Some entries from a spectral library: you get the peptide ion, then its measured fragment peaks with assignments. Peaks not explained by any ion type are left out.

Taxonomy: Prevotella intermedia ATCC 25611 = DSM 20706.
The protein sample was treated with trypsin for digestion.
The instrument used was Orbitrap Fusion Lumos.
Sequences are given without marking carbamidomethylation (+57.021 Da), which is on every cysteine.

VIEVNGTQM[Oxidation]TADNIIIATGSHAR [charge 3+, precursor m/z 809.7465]
175.119 : 98 y(1)
185.165 : 598 a(2)
199.180 : 45 internal II-CO
213.160 : 457 b(2)
227.175 : 42 internal II
230.112 : 38 internal TQ
243.134 : 116 internal IE
246.156 : 50 y(2)
273.119 : 37 internal NGT
325.150 : 56 internal EVN-H2O
342.202 : 396 b(3)
343.160 : 47 internal EVN
377.148 : 34 internal TQM[Oxidation]
383.213 : 43 y(3)
441.271 : 94 b(4)
456.245 : 43 internal IEVN
527.268 : 308 y(5)
628.316 : 388 y(6)
699.353 : 999 y(7)
794.420 : 72 y(8)-H2O
812.437 : 996 y(8)
925.521 : 852 y(9)
928.450 : 42 y(18)-NH3²⁺
936.958 : 44 y(18)²⁺
985.468 : 38 y(19)-NH3²⁺
993.984 : 43 y(19)²⁺
994.487 : 89 y(19)²⁺+i
1038.603 : 93 y(10)
1039.606 : 94 y(10)+i
1099.526 : 39 y(21)-NH3²⁺
1152.646 : 181 y(11)
1267.669 : 137 y(12)
1275.583 : 47 b(12)
1338.706 : 146 y(13)
1389.630 : 43 b(13)
1439.760 : 145 y(14)
1586.806 : 56 y(15)
How sure: 99%

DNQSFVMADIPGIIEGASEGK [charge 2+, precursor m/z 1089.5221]
198.087 : 48 internal QS-H2O
204.134 : 74 y(2)
216.097 : 39 internal QS
230.077 : 93 b(2)
235.107 : 35 internal SF
243.109 : 58 internal NQ
268.165 : 77 internal IPG
315.165 : 41 y(3)-H2O
318.113 : 44 internal MAD
334.177 : 52 internal SFV
340.125 : 55 b(3)-H2O
341.109 : 59 b(3)-NH3
358.136 : 129 b(3)
381.250 : 53 internal IPGI
420.208 : 110 y(4)
427.157 : 222 b(4)-H2O
428.141 : 40 b(4)-NH3
445.168 : 109 b(4)
491.246 : 53 y(5)
510.294 : 82 internal PGIIE
548.268 : 296 y(6)
564.244 : 52 a(5)
567.313 : 32 internal PGIIEG
574.225 : 133 b(5)-H2O
575.213 : 66 b(5)-NH3
592.235 : 58 b(5)
659.298 : 66 y(7)-H2O
673.293 : 55 b(6)-H2O
674.279 : 96 b(6)-NH3
677.310 : 199 y(7)
691.305 : 67 b(6)
790.394 : 207 y(8)
805.321 : 42 b(7)-NH3
822.342 : 34 b(7)
960.500 : 44 y(10)
1039.542 : 72 y(11)-H2O
1057.552 : 999 y(11)
1170.634 : 144 y(12)
1285.664 : 147 y(13)
1356.699 : 184 y(14)
1487.740 : 209 y(15)
1586.802 : 77 y(16)
1587.811 : 96 y(16)+i
How sure: 99%

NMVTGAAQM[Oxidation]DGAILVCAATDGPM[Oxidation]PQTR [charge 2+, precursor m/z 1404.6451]
175.118 : 119 y(1)
200.103 : 76 internal GAA
218.095 : 125 a(2)
246.090 : 172 b(2)
276.166 : 115 y(2)
345.159 : 208 b(3)
391.127 : 135 internal QM[Oxidation]D
484.251 : 118 y(4)-NH3
501.278 : 799 y(4)
557.239 : 88 b(6)-NH3
574.264 : 128 b(6)
628.279 : 107 b(7)-NH3
645.303 : 74 b(7)
738.389 : 999 y(7)-CH4SO
745.359 : 121 y(6)
802.387 : 843 y(7)
853.414 : 128 y(8)-CH4SO
917.413 : 213 y(8)
1018.461 : 165 y(9)
1025.502 : 183 y(10)-CH4SO
1089.500 : 170 y(10)
1096.534 : 123 y(11)-CH4SO
1160.538 : 125 y(11)
1256.565 : 312 y(12)-CH4SO
1320.566 : 397 y(12)
1355.636 : 219 y(13)-CH4SO
1419.635 : 177 y(13)
1420.639 : 188 y(13)+i
1468.719 : 273 y(14)-CH4SO
1532.710 : 242 y(14)
1581.811 : 81 y(15)-CH4SO
1645.802 : 91 y(15)
1646.807 : 105 y(15)+i
1709.865 : 100 y(17)-CH4SO
1888.886 : 77 y(18)
How sure: 99%